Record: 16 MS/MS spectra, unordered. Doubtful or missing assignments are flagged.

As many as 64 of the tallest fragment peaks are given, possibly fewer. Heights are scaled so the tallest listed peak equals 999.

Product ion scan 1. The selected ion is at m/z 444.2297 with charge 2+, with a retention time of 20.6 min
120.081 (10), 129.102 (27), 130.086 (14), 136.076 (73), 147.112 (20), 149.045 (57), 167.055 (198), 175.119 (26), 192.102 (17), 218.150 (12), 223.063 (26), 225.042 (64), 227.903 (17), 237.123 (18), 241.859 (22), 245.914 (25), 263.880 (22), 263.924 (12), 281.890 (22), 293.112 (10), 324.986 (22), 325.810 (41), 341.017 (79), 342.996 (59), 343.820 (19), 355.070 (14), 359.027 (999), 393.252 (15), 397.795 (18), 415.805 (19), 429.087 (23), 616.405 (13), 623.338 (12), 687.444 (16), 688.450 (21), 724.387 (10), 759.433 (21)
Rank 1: YTYELAK, probability 90%
Modifications: none | Elemental formula: C42H62N8O13 | Mass error: +1.4 ppm
Explained peaks:
* 129.102 = y1-H2O
* 130.086 = y1-NH3
* 136.076 = immonium Y
* 147.112 = y1
* 218.150 = y2
* 237.123 = a2
* 623.338 = y5
* 724.387 = y6

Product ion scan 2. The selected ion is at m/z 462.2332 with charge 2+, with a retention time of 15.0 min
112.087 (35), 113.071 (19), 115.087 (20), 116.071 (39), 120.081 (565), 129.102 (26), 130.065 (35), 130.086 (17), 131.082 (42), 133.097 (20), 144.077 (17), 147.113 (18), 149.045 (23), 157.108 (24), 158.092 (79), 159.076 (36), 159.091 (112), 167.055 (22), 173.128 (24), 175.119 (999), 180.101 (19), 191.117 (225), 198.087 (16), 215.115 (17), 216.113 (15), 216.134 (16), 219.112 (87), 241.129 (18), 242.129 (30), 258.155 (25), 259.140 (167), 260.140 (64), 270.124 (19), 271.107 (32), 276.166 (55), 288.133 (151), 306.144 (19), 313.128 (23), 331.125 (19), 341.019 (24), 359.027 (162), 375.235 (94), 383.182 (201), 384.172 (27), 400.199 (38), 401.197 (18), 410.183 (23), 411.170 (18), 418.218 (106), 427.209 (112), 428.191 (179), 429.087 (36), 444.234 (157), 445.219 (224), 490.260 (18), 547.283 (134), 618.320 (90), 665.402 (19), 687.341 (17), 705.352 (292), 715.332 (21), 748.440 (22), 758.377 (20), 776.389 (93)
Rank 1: FASAGDVTR, probability 99%
Modifications: none | Elemental formula: C39H62N12O14 | Mass error: +1.1 ppm
Explained peaks:
* 112.087 = immonium R-NH3
* 120.081 = immonium F
* 131.082 = int AS-CO
* 157.108 = y1-H2O
* 158.092 = y1-NH3
* 159.076 = int AS
* 175.119 = y1
* 191.117 = a2
* 219.112 = b2
* 258.155 = y2-H2O
* 259.140 = y2-NH3
* 276.166 = y2
* 288.133 = b3-H2O
* 306.144 = b3
* 331.125 = int SAGD
* 375.235 = y3
* 490.260 = y4
* 547.283 = y5
* 618.320 = y6
* 687.341 = y7-H2O
* 705.352 = y7
* 758.377 = y8-H2O
* 776.389 = y8

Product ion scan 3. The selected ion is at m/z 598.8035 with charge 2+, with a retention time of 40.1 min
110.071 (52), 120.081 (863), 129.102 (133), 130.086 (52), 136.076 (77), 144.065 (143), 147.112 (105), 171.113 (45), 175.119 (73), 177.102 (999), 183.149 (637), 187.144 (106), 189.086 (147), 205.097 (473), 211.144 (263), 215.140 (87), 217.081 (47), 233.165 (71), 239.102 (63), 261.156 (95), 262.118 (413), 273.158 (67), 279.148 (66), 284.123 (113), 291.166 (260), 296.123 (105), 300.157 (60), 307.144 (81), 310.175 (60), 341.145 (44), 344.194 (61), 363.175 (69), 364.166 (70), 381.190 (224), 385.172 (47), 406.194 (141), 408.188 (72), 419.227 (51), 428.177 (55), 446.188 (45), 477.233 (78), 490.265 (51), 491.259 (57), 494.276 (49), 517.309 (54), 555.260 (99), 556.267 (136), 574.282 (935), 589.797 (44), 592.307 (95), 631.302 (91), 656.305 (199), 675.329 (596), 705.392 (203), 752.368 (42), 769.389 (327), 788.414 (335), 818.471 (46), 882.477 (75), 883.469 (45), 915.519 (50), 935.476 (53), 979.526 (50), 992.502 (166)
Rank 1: GFGFITPADGSK, probability 99%
Modifications: none | Elemental formula: C55H81N13O17 | Mass error: +4.3 ppm
Explained peaks:
* 120.081 = immonium F
* 129.102 = y1-H2O
* 130.086 = y1-NH3
* 147.112 = y1
* 177.102 = a2
* 187.144 = int IT-CO
* 205.097 = b2
* 215.140 = int IT
* 262.118 = b3
* 273.158 = y3-H2O
* 284.123 = int PAD
* 291.166 = y3
* 341.145 = int PADG
* 385.172 = int TPAD
* 406.194 = y4
* 419.227 = int GFIT
* 428.177 = int PADGS
* 477.233 = y5
* 556.267 = y6-H2O
* 574.282 = y6
* 589.797 = precursor-H2O^2
* 675.329 = y7
* 788.414 = y8
* 935.476 = y9
* 992.502 = y10

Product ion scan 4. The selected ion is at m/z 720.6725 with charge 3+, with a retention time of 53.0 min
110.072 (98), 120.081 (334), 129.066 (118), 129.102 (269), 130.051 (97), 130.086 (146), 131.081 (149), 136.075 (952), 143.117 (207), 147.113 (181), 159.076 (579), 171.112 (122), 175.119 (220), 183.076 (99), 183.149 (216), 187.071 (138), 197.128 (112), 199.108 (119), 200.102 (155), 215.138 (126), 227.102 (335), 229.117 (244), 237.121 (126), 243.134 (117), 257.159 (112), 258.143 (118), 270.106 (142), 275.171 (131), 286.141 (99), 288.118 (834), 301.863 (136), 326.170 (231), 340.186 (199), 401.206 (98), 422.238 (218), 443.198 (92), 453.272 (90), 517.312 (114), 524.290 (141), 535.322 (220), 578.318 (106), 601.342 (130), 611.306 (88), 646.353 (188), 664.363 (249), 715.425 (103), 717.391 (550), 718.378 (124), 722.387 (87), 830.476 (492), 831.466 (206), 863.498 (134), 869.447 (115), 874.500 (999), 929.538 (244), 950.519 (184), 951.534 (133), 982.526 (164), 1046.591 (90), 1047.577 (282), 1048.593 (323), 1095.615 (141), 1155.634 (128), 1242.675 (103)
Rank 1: TGEIDMTYNNM[Oxidation]PIELFQK, probability 55%; TGEIDM[Oxidation]TYNNMPIELFQK, probability 45%
Explained peaks for the leading candidate:
* 120.081 = immonium F
* 129.102 = y1-H2O
* 130.086 = y1-NH3
* 131.081 = a2
* 136.075 = immonium Y
* 147.113 = y1
* 159.076 = b2
* 187.071 = int GE
* 215.138 = int EI-CO
* 229.117 = int ID
* 243.134 = int EI
* 257.159 = y2-H2O
* 258.143 = y2-NH3
* 270.106 = b3-H2O
* 275.171 = y2
* 288.118 = b3
* 340.186 = int PIE
* 401.206 = b4
* 422.238 = y3
* 453.272 = int PIEL
* 517.312 = y4-H2O
* 535.322 = y4
* 646.353 = y5-H2O
* 664.363 = y5
* 874.500 = y7

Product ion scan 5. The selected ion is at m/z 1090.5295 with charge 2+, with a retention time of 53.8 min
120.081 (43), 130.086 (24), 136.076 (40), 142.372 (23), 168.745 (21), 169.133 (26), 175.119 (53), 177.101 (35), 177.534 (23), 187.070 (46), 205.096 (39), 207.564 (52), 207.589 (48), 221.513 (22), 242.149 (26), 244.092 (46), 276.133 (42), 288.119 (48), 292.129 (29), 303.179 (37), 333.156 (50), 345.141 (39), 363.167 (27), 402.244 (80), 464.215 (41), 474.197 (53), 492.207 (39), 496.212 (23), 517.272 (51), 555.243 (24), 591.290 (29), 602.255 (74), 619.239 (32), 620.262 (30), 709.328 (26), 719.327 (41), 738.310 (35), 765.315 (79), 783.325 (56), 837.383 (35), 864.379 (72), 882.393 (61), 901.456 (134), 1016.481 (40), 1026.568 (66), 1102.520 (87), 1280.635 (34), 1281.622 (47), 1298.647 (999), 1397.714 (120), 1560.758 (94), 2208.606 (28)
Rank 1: TGEGFQYVPVSNPWTDVQR, probability 99%
Modifications: none | Elemental formula: C98H142N26O31 | Mass error: +5.1 ppm
Explained peaks:
* 120.081 = immonium F
* 136.076 = immonium Y
* 175.119 = y1
* 177.101 = int GF-CO
* 187.070 = int GE
* 205.096 = int GF
* 244.092 = int GEG
* 276.133 = int FQ
* 288.119 = b3
* 292.129 = int QY
* 303.179 = y2
* 333.156 = int GFQ
* 345.141 = b4
* 402.244 = y3
* 464.215 = a5
* 474.197 = b5-H2O
* 492.207 = b5
* 517.272 = y4
* 602.255 = b6-H2O
* 620.262 = b6
* 765.315 = b7-H2O
* 783.325 = b7
* 864.379 = b8-H2O
* 882.393 = b8
* 901.456 = y7
* 1102.520 = y9
* 1280.635 = y11-H2O
* 1281.622 = y11-NH3
* 1298.647 = y11
* 1397.714 = y12
* 1560.758 = y13

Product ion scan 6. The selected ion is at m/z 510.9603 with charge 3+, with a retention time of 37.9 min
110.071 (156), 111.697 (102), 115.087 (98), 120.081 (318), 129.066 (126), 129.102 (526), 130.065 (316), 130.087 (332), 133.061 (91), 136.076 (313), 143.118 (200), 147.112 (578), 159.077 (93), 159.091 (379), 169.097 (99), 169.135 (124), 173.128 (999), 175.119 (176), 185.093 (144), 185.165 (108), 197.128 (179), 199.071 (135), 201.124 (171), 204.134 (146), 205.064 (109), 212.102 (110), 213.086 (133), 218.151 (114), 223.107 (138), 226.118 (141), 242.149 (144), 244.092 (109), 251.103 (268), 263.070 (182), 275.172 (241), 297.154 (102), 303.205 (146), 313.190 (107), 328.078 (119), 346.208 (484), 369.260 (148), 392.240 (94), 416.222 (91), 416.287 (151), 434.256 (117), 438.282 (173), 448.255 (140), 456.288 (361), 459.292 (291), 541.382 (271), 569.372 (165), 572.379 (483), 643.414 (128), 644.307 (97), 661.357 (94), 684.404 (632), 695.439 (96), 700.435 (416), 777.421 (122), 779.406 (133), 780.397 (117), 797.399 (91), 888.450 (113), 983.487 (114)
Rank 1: RVLSLDM[Oxidation]GALIAGAK, probability 99%
Modifications: oxidation on M7 | Elemental formula: C66H119N19O20S | Mass error: -0.6 ppm
Explained peaks:
* 129.102 = y1-H2O
* 130.087 = y1-NH3
* 147.112 = y1
* 201.124 = y2-NH3
* 218.151 = y2
* 242.149 = int GAL
* 275.172 = y3
* 346.208 = y4
* 369.260 = b3
* 416.222 = b7^2
* 438.282 = b4-H2O
* 456.288 = b4
* 459.292 = y5
* 541.382 = a5
* 569.372 = b5
* 572.379 = y6
* 643.414 = y7
* 684.404 = b6
* 700.435 = y8
* 888.450 = b8

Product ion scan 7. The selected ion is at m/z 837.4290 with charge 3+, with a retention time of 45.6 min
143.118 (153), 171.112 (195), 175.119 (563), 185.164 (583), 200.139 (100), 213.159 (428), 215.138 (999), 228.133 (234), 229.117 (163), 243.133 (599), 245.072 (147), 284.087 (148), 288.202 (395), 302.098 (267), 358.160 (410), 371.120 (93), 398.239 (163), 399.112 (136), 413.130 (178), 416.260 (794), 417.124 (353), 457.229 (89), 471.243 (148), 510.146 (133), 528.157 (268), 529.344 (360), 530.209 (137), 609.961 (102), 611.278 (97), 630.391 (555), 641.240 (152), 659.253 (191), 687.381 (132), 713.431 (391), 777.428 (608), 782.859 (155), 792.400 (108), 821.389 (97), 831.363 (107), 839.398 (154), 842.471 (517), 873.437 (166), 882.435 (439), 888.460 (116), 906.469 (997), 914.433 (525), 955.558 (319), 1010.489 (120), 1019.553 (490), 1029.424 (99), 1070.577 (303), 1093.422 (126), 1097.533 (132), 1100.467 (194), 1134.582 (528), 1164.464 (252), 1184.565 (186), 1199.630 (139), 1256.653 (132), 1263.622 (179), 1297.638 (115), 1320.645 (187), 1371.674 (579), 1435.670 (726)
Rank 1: IVLDELPM[Oxidation]SQALSSHADAEQALR, probability 99%
Modifications: oxidation on M8 | Elemental formula: C106H176N30O38S | Mass error: +6.7 ppm
Explained peaks:
* 175.119 = y1
* 185.164 = a2
* 213.159 = b2
* 288.202 = y2
* 687.381 = y6
* 792.400 = y15^2
* 873.437 = y8
* 882.435 = y17-CH4SO^2
* 914.433 = y17^2
* 1010.489 = y9
* 1097.533 = y10
* 1184.565 = y11
* 1297.638 = y12

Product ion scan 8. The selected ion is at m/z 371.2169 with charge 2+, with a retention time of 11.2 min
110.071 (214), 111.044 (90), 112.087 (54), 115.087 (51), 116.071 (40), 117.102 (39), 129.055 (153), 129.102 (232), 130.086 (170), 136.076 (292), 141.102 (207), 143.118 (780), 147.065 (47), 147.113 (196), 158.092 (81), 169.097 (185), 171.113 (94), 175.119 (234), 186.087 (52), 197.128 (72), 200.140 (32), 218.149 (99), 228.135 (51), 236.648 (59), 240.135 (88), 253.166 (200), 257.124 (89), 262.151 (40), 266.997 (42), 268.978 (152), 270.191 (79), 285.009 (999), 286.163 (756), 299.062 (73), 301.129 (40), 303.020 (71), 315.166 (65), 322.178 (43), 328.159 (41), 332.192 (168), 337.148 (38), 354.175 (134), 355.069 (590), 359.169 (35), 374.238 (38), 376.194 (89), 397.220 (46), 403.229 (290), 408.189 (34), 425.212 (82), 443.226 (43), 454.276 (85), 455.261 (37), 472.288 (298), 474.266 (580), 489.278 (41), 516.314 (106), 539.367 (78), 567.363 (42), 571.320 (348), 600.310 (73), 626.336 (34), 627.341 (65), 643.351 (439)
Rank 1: GIPAANAK, probability 99%
Modifications: none | Elemental formula: C32H56N10O10 | Mass error: +1.6 ppm
Explained peaks:
* 129.102 = y1-H2O
* 130.086 = y1-NH3
* 143.118 = a2
* 147.113 = y1
* 171.113 = b2
* 200.140 = y2-H2O
* 218.149 = y2
* 240.135 = int PAA
* 257.124 = int AAN
* 286.163 = y6^2
* 315.166 = y3-NH3
* 328.159 = int AANA
* 332.192 = y3
* 354.175 = int PAAN
* 403.229 = y4
* 425.212 = int PAANA
* 474.266 = y5
* 571.320 = y6

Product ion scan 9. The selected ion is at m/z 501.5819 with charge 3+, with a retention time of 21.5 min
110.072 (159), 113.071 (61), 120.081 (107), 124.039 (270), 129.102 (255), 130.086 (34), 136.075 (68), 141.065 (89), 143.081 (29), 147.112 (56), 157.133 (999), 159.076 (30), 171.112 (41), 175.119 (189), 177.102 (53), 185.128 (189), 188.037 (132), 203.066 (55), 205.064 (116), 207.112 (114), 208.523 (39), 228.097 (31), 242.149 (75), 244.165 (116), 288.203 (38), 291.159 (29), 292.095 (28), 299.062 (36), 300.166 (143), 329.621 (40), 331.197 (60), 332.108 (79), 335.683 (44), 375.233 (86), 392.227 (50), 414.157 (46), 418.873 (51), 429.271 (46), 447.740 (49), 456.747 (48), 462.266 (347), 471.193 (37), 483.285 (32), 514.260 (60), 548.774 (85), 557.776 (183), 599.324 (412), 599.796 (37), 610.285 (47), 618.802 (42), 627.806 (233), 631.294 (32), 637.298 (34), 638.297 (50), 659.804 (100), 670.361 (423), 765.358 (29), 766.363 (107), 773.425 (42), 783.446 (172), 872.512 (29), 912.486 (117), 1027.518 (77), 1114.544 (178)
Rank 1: ALGM[Oxidation]SDELAHSSIR, probability 99%
Modifications: oxidation on M4 | Elemental formula: C61H103N19O23S | Mass error: +2.9 ppm
Explained peaks:
* 110.072 = immonium H
* 157.133 = a2
* 171.112 = int LG
* 175.119 = y1
* 185.128 = b2
* 203.066 = int SD
* 205.064 = int GM[Oxidation]
* 242.149 = b3
* 288.203 = y2
* 291.159 = y5-H2O^2
* 292.095 = int GM[Oxidation]S
* 300.166 = y5^2
* 332.108 = int SDE
* 335.683 = y6^2
* 375.233 = y3
* 392.227 = y7^2
* 447.740 = y8-H2O^2
* 456.747 = y8^2
* 462.266 = y4
* 514.260 = y9^2
* 548.774 = y10-H2O^2
* 557.776 = y10^2
* 599.324 = y5
* 627.806 = y12-CH4SO^2
* 631.294 = y11^2
* 659.804 = y12^2
* 670.361 = y6
* 783.446 = y7
* 912.486 = y8
* 1027.518 = y9
* 1114.544 = y10

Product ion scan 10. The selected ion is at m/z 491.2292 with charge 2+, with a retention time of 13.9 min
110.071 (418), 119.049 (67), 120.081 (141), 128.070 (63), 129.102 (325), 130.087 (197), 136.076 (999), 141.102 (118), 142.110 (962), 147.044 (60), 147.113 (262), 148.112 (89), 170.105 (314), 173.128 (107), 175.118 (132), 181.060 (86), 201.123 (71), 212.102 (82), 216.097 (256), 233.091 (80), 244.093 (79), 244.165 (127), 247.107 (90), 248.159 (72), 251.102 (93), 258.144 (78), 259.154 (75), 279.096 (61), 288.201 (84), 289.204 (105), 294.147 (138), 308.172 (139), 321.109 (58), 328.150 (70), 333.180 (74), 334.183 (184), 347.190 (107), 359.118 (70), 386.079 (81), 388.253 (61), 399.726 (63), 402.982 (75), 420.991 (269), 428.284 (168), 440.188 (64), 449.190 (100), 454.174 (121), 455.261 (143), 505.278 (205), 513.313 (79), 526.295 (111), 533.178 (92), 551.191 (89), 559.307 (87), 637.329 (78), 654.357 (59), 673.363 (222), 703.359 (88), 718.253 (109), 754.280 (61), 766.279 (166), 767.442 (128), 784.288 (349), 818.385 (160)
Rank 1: YDDQLAEK, probability 98%
Modifications: none | Elemental formula: C42H64N10O17 | Mass error: -1.3 ppm
Explained peaks:
* 129.102 = y1-H2O
* 130.087 = y1-NH3
* 136.076 = immonium Y
* 147.113 = y1
* 251.102 = a2
* 258.144 = y2-H2O
* 279.096 = b2
* 347.190 = y3
* 359.118 = int DDQ
* 703.359 = y6
* 818.385 = y7

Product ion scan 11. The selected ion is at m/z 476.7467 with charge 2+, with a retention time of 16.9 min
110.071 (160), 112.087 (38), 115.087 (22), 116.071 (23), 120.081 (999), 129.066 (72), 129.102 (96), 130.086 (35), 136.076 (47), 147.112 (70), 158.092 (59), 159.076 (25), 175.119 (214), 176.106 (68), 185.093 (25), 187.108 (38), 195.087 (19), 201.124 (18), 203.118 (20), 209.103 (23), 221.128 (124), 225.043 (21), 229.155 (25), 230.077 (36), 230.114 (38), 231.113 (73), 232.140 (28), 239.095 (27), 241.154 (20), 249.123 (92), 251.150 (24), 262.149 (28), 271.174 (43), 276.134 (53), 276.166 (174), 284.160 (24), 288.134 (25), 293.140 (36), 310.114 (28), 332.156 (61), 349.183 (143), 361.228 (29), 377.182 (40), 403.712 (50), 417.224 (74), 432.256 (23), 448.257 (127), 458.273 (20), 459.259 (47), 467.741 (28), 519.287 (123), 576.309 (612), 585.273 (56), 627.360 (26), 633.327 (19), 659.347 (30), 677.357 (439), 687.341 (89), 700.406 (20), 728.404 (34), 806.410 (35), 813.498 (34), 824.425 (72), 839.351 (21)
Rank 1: GAFTGAVSSR, probability 99%
Modifications: none | Elemental formula: C40H65N13O14 | Mass error: +1.5 ppm
Explained peaks:
* 112.087 = immonium R-NH3
* 120.081 = immonium F
* 129.066 = b2
* 158.092 = y1-NH3
* 159.076 = int TG
* 175.119 = y1
* 187.108 = int VS
* 221.128 = int FT-CO
* 230.114 = int TGA
* 231.113 = int FT-H2O
* 249.123 = int FT
* 262.149 = y2
* 276.134 = b3
* 332.156 = y3-NH3
* 349.183 = y3
* 377.182 = b4
* 403.712 = y8-H2O^2
* 467.741 = precursor-H2O^2
* 519.287 = y5
* 576.309 = y6
* 659.347 = y7-H2O
* 677.357 = y7
* 806.410 = y8-H2O
* 824.425 = y8

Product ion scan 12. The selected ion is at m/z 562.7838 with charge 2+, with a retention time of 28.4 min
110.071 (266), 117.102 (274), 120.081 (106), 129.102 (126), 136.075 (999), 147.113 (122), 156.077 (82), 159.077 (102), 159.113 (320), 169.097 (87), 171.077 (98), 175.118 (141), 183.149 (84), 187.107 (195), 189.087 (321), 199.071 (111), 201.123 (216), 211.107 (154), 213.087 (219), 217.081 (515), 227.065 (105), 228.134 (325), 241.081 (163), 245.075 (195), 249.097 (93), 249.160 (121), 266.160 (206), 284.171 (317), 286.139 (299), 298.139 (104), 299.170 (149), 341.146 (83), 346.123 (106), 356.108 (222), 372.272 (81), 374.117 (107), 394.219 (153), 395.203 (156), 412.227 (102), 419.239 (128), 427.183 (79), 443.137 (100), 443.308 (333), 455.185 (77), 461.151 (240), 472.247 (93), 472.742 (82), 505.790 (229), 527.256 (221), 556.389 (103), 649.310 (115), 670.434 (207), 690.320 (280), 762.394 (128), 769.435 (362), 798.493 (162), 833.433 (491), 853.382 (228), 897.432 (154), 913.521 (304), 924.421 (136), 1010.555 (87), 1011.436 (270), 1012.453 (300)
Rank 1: VQALM[Oxidation]M[Oxidation]PFR, probability 90%
Modifications: oxidation on M5 and oxidation on M6 | Elemental formula: C49H81N13O13S2 | Mass error: +1.1 ppm
Explained peaks:
* 120.081 = immonium F
* 175.118 = y1
* 211.107 = b2-NH3
* 228.134 = b2
* 299.170 = b3
* 419.239 = y3
* 649.310 = y5-CH4SO
* 762.394 = y6-CH4SO
* 833.433 = y7-CH4SO
* 897.432 = y7

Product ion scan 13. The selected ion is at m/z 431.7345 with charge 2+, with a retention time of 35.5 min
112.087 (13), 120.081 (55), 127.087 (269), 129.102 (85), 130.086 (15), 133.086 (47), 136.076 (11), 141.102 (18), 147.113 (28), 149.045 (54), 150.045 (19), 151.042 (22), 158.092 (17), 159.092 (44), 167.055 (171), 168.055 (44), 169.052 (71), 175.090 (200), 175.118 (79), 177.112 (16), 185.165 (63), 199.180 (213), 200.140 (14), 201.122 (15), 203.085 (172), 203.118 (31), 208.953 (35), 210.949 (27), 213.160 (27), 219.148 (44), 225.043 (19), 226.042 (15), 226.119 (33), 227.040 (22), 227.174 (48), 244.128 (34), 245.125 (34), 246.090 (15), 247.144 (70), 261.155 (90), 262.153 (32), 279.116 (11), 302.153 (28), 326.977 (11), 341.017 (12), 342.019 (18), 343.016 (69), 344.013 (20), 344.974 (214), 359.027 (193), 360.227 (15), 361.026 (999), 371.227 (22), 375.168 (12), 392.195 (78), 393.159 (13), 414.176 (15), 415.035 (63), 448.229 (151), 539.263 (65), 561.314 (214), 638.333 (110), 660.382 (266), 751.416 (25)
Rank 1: AMVLWSR, probability 99%
Modifications: none | Elemental formula: C39H63N11O9S | Mass error: +1.6 ppm
Explained peaks:
* 112.087 = immonium R-NH3
* 158.092 = y1-NH3
* 159.092 = immonium W
* 175.090 = a2
* 175.118 = y1
* 203.085 = b2
* 245.125 = y2-NH3
* 262.153 = y2
* 302.153 = b3
* 448.229 = y3
* 561.314 = y4
* 660.382 = y5

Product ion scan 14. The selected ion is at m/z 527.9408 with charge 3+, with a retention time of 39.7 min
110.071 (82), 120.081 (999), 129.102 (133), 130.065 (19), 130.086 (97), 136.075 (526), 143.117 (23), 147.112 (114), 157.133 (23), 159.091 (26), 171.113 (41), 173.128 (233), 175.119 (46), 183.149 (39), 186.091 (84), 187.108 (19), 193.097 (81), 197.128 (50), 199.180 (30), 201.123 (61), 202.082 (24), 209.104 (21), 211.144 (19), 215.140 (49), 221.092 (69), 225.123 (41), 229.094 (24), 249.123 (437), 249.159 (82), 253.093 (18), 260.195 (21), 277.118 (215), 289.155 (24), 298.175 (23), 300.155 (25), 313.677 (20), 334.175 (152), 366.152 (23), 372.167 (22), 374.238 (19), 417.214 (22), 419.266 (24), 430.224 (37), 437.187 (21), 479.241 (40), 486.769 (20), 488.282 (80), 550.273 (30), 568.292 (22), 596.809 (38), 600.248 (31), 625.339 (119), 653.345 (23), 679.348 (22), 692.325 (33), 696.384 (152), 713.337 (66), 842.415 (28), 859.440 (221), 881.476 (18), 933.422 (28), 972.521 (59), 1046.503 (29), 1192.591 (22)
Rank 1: FELGYIYAHNNIK, probability 99%
Modifications: none | Elemental formula: C75H108N18O20 | Mass error: +1.2 ppm
Explained peaks:
* 110.071 = immonium H
* 120.081 = immonium F
* 129.102 = y1-H2O
* 130.086 = y1-NH3
* 136.075 = immonium Y
* 143.117 = int LG-CO
* 147.112 = y1
* 171.113 = int LG
* 193.097 = int GY-CO
* 209.104 = int AH
* 221.092 = int GY
* 229.094 = int NN
* 249.123 = a2
* 260.195 = y2
* 277.118 = b2
* 300.155 = int ELG
* 334.175 = int LGY
* 366.152 = int HNN
* 372.167 = int YAH
* 374.238 = y3
* 430.224 = y7^2
* 437.187 = int AHNN
* 486.769 = y8^2
* 488.282 = y4
* 568.292 = y9^2
* 596.809 = y10^2
* 625.339 = y5
* 653.345 = y11^2
* 679.348 = y6-NH3
* 696.384 = y6
* 842.415 = y7-NH3
* 859.440 = y7
* 972.521 = y8
* 1192.591 = y10

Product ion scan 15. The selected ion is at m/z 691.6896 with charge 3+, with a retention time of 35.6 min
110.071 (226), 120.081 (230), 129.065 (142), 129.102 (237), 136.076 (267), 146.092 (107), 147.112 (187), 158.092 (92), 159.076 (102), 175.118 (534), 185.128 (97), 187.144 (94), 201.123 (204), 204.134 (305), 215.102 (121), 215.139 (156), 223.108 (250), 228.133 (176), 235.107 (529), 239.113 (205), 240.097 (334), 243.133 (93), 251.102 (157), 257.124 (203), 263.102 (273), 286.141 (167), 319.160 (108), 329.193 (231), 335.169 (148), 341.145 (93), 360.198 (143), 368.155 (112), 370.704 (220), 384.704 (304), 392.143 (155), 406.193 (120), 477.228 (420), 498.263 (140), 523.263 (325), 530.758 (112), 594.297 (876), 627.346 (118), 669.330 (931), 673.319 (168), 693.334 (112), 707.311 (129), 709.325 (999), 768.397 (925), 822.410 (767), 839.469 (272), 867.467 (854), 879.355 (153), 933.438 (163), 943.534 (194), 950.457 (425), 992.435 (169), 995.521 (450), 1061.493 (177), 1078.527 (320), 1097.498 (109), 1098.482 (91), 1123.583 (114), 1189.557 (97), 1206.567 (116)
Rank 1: TARPQDVVQQQLDAYNAR, probability 99%
Modifications: none | Elemental formula: C87H141N29O30 | Mass error: +3.4 ppm
Explained peaks:
* 136.076 = immonium Y
* 158.092 = y1-NH3
* 175.118 = y1
* 215.102 = int DV
* 228.133 = int VQ
* 235.107 = int AY
* 257.124 = int QQ
* 329.193 = b3
* 335.169 = b6^2
* 341.145 = int PQD
* 360.198 = y3
* 384.704 = b7^2
* 498.263 = b9^2
* 523.263 = y4
* 530.758 = y9-H2O^2
* 594.297 = y5
* 669.330 = b6
* 709.325 = y6
* 768.397 = b7
* 822.410 = y7
* 839.469 = a8
* 867.467 = b8
* 933.438 = y8-NH3
* 950.457 = y8
* 995.521 = b9
* 1061.493 = y9-NH3
* 1078.527 = y9
* 1123.583 = b10
* 1189.557 = y10-NH3

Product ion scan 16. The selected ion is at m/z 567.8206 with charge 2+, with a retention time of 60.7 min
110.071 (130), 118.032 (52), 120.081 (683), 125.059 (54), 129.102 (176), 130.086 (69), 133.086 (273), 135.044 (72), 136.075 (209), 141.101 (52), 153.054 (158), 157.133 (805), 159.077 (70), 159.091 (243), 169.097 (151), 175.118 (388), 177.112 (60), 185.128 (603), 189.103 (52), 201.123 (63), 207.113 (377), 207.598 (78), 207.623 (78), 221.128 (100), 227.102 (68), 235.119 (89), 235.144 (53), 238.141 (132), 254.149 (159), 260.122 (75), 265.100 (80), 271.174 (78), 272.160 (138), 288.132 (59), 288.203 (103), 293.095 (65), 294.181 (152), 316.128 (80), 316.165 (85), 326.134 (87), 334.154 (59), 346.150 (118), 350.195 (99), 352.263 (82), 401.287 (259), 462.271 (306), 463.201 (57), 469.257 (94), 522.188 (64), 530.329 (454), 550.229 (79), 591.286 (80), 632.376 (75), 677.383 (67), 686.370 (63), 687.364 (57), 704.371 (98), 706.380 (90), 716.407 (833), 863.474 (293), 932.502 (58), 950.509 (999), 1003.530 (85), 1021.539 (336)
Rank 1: LASFWEILR, probability 99%
Modifications: none | Elemental formula: C55H83N13O13 | Mass error: +2.9 ppm
Explained peaks:
* 120.081 = immonium F
* 157.133 = a2
* 159.077 = int AS
* 159.091 = immonium W
* 175.118 = y1
* 185.128 = b2
* 254.149 = b3-H2O
* 271.174 = y2-NH3
* 272.160 = b3
* 288.132 = int WE-CO
* 288.203 = y2
* 316.128 = int WE
* 334.154 = int FW
* 350.195 = y5-NH3^2
* 401.287 = y3
* 530.329 = y4
* 550.229 = int SFWE
* 716.407 = y5
* 863.474 = y6
* 932.502 = y7-H2O
* 950.509 = y7
* 1003.530 = y8-H2O
* 1021.539 = y8

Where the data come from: enzyme=trypsin. The measurements used Q Exactive as the mass spectrometer and HCD for fragmentation.